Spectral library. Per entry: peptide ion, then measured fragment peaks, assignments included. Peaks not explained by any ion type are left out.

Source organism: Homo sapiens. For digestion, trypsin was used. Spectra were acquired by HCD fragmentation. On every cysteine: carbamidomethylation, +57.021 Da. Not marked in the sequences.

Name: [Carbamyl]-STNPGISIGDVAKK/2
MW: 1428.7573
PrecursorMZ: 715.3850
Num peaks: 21
129.1024 100 y1-H2O
130.0863 36 y1-NH3
131.0452 32 b1
147.1127 60 y1
214.0817 41 b2-H2O
268.1653 21 internal PGI
275.2077 19 y2
328.1248 19 b3-H2O
346.1359 13 b3
346.2427 19 y3
355.1967 17 internal PGIS
445.3142 20 y4
483.1835 12 b5-NH3
500.2092 11 b5
542.8213 59 y11++
617.3615 35 y6
730.4429 19 y7
817.4765 76 y8
930.5557 16 y9
987.5784 32 y10
1084.6350 92 y11
P(correct): 99%

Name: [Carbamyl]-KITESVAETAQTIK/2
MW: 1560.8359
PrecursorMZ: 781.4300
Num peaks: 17
129.1022 100 y1-H2O
130.0856 11 y1-NH3
147.1127 19 y1
172.1068 14 b1
240.1342 6 internal SVA-H2O
258.1438 5 internal SVA
267.1818 5 b2-H2O
285.1912 10 b2
489.3046 4 y4
560.3419 3 y5
661.3915 5 y6
790.4313 4 y7
861.4623 23 y8
960.5194 4 y9
1047.5629 15 y10
1176.6151 5 y11
1277.6488 16 y12
P(correct): 90%